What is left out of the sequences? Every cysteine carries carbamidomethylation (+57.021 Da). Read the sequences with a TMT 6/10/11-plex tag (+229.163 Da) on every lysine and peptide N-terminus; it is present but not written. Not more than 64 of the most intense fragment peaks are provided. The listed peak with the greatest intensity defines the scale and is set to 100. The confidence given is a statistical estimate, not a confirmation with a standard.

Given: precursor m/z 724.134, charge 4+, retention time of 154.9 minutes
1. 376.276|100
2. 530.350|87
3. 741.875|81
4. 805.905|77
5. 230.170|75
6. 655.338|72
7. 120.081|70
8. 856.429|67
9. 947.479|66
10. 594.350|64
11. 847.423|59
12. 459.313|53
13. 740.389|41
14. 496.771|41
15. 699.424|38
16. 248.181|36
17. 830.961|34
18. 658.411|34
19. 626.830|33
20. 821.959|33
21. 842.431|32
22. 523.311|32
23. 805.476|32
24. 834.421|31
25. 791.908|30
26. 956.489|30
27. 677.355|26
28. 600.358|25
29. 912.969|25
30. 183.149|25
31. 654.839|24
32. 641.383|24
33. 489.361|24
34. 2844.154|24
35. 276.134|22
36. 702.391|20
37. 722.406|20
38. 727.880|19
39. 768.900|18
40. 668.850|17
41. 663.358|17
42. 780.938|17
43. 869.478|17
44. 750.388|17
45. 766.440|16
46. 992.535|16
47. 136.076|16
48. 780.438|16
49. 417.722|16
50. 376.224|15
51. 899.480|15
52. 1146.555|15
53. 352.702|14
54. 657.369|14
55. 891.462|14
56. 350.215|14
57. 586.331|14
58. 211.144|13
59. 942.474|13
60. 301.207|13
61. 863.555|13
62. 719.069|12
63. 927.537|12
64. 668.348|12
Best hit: AVTGYRDPYTEQTISLFQAM(+15.99)K (high)
Modifications: oxidation on M20
Molecular formula: C124[13C]8H207N29[15N]2O39S
Backbone bonds with an ion: 14 of 20
Species: Homo sapiens
Neutral mass: 2892.507 Da
Order taken from the database: V2-D7, P8-Y9
Peak annotations:
376.276: y1
523.311: y2
594.350: y3
722.406: y4
869.478: y5
301.207: b1
992.535: b7
496.771: b7^2
626.830: b9^2
677.355: b10^2
741.875: b11^2
805.905: b12^2
856.429: b13^2
912.969: b14^2
956.489: b15^2
459.313: y2-CH4SO
530.350: y3-CH4SO
658.411: y4-CH4SO
805.476: y5-CH4SO
668.348: b10-H2O^2
847.423: b13-H2O^2
947.479: b15-H2O^2
276.134: internal-FQ
120.081: immonium F
136.076: immonium Y
230.170: cleaved tag
668.850: b10-H2O^2 M+1

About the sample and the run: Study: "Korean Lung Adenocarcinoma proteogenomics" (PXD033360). The sample originates from Homo sapiens. Experimental condition: material: lung tissue; clinical group: never-smoker lung adenocarcinoma without EGFR or ALK alteration; extract: tryptic peptides, high-pH reversed-phase fraction, global proteome; fraction: 10. The digest was prepared with trypsin. Peptides were fragmented with HCD and the spectra were recorded on Q Exactive.